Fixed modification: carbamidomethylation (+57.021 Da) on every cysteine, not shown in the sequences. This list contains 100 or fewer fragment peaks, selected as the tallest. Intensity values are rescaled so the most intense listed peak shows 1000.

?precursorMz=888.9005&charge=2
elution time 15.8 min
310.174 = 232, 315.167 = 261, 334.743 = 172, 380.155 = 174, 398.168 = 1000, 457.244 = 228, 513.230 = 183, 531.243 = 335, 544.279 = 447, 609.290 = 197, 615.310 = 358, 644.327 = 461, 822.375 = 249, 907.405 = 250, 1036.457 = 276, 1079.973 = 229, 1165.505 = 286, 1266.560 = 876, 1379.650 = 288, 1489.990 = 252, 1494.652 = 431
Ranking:
#1 NPADITEEEYASFYK, probability 0.99
Intensity explained: 67% | Residues whose order the peaks leave open: N1-A3, E9-Y10, Y14-K15
Assignments:
b4 398.168
y10 1266.560
y4 544.279
y12 1494.652
y5 615.310
y11 1379.650
y9 1165.505
y8 1036.457
y7 907.405
y2 310.174
y3 457.244
b4-H2O 380.155

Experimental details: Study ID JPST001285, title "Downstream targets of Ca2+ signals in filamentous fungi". The sample: organism: Aspergillus nidulans. The protease here was trypsin. The measurements used Q Exactive as the mass spectrometer and HCD for fragmentation.